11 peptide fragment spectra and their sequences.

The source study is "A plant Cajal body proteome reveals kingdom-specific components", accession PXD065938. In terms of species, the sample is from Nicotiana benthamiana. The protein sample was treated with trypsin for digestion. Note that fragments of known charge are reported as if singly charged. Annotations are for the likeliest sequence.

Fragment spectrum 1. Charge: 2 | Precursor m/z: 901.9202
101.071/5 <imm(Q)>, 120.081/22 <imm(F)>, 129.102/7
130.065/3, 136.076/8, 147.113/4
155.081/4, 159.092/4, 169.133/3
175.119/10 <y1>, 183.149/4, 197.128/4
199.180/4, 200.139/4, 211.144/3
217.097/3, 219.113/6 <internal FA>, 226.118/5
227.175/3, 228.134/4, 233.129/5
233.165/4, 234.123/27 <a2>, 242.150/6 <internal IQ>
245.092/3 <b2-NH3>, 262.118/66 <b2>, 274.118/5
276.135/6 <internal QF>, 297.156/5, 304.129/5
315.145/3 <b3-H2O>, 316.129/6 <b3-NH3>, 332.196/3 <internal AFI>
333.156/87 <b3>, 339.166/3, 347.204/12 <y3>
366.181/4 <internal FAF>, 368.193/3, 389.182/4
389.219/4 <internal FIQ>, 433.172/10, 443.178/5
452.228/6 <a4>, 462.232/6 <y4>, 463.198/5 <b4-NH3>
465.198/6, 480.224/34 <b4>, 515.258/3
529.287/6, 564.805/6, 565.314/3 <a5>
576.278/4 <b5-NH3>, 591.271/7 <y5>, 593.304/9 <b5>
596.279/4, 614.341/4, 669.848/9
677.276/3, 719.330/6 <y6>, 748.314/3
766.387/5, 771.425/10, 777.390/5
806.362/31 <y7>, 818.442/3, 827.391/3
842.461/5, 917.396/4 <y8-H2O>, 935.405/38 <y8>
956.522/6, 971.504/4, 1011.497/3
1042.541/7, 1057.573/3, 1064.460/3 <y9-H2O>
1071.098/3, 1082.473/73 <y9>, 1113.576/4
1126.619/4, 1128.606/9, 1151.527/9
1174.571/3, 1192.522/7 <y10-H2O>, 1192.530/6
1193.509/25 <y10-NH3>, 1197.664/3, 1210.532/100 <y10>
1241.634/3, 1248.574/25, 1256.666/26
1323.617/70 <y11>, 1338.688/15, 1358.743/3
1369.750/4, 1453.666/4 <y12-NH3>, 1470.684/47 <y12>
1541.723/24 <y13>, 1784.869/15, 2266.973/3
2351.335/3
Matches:
* NFAFIQFESQEDATR, probability 99%
Modifications: none; Chemical formula: C80H115N21O27; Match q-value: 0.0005; Neutral mass: 1801.826 Da

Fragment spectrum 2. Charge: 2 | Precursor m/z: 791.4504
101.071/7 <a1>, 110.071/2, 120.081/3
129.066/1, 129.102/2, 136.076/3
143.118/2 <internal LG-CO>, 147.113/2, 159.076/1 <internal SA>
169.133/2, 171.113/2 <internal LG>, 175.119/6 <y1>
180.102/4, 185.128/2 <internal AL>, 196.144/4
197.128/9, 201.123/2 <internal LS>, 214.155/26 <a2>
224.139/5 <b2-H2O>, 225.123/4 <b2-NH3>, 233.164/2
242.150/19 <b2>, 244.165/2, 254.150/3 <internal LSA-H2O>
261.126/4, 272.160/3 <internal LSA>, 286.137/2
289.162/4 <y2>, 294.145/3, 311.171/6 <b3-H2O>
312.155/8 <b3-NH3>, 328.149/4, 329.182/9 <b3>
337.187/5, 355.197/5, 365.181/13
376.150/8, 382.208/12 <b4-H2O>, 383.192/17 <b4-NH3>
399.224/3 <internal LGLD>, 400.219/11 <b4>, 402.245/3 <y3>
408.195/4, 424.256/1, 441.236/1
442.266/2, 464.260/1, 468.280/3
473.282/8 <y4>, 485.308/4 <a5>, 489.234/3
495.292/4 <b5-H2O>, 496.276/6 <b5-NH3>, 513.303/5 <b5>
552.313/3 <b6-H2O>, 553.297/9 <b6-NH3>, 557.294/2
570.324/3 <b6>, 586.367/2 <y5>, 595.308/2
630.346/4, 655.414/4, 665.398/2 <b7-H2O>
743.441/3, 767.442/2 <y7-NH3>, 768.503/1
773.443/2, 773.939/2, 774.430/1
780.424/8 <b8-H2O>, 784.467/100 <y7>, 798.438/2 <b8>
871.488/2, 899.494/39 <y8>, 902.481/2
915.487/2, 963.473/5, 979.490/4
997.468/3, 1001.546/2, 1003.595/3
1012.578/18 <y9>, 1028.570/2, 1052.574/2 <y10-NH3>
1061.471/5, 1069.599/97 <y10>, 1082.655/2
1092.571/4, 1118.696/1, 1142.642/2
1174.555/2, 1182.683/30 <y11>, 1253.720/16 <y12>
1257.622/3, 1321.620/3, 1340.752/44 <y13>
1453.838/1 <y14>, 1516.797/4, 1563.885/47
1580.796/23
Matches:
* QLSALGLDPTLAINR, probability 99%
Modifications: none; Chemical formula: C69H120N20O22; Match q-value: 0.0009; Neutral mass: 1580.886 Da

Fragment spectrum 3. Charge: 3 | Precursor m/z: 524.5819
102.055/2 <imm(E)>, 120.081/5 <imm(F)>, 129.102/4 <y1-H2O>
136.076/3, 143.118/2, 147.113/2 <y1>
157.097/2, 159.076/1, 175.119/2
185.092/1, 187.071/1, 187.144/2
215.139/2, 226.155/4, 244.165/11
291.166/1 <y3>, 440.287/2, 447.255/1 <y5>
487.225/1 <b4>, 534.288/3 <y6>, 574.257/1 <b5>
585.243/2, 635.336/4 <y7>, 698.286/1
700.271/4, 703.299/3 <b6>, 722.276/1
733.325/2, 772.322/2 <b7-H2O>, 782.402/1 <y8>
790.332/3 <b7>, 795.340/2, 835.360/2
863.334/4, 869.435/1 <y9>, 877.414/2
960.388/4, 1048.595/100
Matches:
* SRNESESFTSGVGSK, probability 90%
Modifications: none; Chemical formula: C63H102N20O27; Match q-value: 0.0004; Neutral mass: 1570.724 Da

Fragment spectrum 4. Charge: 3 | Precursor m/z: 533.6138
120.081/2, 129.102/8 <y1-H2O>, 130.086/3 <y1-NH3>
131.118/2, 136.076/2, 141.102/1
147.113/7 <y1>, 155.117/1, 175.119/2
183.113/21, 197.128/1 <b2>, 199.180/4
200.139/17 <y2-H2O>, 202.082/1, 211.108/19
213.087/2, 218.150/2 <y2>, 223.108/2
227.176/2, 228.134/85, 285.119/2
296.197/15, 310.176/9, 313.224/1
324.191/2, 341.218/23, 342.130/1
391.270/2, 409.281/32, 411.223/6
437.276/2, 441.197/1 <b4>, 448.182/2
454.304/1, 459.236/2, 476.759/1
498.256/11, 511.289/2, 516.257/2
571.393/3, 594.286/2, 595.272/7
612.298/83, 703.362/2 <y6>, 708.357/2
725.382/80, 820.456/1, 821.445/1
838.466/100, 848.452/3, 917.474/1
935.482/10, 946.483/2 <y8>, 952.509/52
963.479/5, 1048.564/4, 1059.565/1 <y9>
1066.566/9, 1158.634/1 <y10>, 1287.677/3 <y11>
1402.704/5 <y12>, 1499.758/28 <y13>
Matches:
* VPDEVIDKVQEEAK, probability 90%
Modifications: none; Chemical formula: C69H115N17O26; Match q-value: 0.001; Neutral mass: 1597.820 Da

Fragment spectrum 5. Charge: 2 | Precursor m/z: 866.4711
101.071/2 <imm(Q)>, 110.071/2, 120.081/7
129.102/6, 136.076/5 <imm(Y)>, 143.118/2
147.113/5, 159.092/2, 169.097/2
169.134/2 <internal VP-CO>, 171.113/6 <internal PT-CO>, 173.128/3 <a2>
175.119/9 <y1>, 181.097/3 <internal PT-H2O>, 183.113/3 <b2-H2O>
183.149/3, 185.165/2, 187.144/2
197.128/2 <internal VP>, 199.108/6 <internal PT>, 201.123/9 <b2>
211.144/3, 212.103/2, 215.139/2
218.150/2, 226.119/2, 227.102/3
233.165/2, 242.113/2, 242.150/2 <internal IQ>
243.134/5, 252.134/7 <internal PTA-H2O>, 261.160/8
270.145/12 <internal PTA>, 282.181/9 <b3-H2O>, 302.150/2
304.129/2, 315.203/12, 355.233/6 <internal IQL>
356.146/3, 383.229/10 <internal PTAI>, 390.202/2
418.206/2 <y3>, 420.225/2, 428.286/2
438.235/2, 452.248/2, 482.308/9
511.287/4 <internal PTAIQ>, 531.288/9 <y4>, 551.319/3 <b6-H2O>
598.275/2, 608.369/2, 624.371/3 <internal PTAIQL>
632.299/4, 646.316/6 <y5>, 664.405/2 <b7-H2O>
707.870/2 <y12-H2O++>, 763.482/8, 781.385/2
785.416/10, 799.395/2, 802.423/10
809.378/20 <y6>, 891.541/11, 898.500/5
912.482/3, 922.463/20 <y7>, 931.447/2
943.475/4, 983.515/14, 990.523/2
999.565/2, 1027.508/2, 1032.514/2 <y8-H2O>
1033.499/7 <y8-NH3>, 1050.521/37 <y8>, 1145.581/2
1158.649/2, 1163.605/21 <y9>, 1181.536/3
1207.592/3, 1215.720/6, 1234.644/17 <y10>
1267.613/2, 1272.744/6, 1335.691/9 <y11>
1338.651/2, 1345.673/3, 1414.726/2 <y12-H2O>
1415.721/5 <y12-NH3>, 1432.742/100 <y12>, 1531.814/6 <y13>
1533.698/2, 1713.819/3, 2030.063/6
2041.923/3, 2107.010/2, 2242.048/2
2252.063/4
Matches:
* LSVPTAIQLYDLQDR, probability 99%
Modifications: none; Chemical formula: C77H126N20O25; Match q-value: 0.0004; Neutral mass: 1730.928 Da

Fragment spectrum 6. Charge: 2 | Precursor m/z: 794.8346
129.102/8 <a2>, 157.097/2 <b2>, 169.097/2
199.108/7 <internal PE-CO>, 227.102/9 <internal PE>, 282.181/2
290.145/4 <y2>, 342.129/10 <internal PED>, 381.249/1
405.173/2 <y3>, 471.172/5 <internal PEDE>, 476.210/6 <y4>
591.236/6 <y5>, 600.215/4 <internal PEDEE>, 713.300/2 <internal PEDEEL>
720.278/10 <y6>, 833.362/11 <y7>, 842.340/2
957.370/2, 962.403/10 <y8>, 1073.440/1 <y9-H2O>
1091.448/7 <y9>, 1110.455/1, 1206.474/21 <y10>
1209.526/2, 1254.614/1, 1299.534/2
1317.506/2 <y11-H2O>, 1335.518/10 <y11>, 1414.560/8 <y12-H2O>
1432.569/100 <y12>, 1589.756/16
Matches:
* GVPEDEELEDADRD, probability 99%
Modifications: none; Chemical formula: C63H97N17O31; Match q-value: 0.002; Neutral mass: 1587.655 Da

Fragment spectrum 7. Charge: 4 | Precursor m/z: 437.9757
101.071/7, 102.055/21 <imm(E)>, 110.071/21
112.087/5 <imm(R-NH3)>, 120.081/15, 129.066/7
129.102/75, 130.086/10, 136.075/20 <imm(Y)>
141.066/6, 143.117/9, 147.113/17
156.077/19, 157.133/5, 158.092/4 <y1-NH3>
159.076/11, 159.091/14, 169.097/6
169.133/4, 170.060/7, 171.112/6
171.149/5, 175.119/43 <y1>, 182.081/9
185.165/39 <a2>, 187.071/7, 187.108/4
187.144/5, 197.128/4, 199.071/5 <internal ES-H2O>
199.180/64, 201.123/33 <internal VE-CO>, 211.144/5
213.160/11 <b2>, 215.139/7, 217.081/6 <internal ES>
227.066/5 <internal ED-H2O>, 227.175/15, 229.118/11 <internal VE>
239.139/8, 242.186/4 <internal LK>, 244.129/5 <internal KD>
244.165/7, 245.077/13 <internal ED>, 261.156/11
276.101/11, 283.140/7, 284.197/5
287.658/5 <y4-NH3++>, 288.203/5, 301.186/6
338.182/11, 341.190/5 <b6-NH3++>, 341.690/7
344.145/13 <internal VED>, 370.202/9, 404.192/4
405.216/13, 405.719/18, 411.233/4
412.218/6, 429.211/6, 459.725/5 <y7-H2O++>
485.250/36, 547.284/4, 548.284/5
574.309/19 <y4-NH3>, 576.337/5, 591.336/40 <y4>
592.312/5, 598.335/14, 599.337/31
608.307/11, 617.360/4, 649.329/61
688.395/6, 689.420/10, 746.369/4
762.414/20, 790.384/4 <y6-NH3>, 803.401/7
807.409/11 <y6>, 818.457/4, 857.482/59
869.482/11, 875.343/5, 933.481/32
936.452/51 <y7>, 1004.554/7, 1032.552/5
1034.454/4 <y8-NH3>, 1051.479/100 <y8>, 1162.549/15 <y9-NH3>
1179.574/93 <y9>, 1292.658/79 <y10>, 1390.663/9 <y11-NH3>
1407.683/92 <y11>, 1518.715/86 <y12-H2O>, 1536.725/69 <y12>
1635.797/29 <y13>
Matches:
* IVEDLKDESEPYRR, probability 99%
Modifications: none; Chemical formula: C75H121N21O27; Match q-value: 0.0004; Neutral mass: 1747.874 Da

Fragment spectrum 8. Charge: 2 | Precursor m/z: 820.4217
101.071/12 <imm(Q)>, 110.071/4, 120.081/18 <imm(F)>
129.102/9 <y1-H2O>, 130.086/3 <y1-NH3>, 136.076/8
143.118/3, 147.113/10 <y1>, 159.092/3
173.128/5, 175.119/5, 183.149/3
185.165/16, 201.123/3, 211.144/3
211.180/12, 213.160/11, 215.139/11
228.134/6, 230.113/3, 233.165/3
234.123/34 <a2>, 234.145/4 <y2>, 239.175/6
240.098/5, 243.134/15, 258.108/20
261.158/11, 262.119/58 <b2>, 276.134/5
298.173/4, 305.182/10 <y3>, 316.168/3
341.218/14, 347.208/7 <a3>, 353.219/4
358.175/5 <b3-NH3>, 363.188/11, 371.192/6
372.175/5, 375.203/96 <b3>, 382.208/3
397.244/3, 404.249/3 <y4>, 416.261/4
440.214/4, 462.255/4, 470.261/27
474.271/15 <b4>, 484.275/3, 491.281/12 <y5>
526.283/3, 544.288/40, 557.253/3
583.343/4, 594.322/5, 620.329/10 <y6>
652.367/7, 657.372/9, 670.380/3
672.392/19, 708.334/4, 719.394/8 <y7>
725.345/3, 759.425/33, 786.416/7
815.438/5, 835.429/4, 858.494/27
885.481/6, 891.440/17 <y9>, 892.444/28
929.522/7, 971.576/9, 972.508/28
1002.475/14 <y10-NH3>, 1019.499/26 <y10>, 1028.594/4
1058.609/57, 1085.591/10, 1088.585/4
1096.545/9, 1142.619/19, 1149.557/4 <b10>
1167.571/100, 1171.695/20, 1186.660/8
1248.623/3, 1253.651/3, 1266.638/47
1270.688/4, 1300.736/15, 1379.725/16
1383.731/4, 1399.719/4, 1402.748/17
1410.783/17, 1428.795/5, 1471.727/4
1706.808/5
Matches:
* NFLVFQGDVESVASK, probability 99%
Modifications: none; Chemical formula: C74H114N18O24; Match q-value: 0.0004; Neutral mass: 1638.829 Da

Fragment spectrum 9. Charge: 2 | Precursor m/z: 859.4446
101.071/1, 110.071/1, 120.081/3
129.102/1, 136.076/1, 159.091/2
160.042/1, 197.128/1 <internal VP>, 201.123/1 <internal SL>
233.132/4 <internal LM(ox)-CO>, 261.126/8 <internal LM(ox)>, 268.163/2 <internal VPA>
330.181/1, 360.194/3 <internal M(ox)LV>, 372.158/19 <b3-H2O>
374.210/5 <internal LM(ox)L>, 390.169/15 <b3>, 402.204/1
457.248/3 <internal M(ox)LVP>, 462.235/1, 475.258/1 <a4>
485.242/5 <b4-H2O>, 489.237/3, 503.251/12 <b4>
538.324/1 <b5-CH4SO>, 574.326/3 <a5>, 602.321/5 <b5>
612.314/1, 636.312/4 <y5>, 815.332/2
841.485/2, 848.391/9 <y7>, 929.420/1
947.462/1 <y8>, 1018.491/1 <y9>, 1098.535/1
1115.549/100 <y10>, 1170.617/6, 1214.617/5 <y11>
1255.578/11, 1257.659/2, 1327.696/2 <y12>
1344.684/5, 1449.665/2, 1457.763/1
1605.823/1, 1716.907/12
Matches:
* ELM(ox)LVPAVPDTSLC(cam)R with an M+1 precursor, probability 90%
Modifications: oxidation on M3 and carbamidomethylation on C14; Chemical formula: C73H125N19O24S2; Neutral mass: 1716.875 Da (M+1 peak)

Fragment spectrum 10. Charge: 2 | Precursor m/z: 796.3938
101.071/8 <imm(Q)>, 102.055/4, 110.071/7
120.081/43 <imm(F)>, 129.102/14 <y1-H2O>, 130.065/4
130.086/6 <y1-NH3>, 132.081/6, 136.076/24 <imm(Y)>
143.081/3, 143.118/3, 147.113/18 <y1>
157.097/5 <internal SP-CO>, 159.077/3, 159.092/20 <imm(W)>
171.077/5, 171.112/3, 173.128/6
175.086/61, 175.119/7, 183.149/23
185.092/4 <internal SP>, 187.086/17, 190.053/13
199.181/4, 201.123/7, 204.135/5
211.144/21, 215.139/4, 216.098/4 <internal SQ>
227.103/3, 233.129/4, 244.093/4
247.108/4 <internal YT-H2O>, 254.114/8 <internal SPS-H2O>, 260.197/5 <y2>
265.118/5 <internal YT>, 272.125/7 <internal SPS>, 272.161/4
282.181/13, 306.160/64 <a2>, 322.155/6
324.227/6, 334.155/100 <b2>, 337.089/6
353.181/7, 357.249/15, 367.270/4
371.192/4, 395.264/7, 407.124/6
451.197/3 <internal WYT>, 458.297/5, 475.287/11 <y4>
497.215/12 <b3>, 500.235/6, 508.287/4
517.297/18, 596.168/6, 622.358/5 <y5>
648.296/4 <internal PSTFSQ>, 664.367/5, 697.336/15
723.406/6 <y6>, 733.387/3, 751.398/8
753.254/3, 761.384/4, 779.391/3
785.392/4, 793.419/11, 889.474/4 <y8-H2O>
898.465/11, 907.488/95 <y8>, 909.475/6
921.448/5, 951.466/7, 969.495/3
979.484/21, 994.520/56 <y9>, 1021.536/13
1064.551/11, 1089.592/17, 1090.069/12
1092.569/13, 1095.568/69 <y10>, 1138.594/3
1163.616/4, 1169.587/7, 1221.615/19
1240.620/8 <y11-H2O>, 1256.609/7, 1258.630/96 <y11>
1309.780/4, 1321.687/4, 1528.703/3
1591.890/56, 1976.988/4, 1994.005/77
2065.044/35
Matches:
* FWYTSPSTFSQLK, probability 99%
Modifications: none; Chemical formula: C77H106N16O21; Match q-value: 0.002; Neutral mass: 1590.773 Da

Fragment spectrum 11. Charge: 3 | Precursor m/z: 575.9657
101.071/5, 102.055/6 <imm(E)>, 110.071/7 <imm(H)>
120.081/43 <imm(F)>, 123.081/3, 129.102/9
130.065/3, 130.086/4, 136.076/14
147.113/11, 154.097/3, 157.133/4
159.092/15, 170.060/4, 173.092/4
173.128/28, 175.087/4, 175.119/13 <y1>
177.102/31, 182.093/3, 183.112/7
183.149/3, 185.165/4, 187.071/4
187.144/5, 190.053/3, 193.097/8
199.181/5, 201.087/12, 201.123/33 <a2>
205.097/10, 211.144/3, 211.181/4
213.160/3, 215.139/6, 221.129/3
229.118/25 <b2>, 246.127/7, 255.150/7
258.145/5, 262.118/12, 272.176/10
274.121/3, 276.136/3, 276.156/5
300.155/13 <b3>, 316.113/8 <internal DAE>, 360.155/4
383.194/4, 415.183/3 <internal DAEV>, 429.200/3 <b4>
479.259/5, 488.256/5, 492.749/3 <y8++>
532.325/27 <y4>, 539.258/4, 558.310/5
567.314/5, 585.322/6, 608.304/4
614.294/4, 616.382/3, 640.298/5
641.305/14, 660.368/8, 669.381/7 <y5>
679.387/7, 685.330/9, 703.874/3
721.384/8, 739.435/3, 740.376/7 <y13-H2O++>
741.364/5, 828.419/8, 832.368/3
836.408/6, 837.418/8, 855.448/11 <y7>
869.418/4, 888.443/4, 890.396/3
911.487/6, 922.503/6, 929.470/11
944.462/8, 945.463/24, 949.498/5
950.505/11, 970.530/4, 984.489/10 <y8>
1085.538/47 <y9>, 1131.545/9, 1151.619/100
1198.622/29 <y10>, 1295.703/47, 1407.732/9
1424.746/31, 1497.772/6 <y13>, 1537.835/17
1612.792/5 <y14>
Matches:
* LDAEVLTEDAHPLFR, probability 99%
Modifications: none; Chemical formula: C77H120N20O25; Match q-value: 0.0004; Neutral mass: 1724.875 Da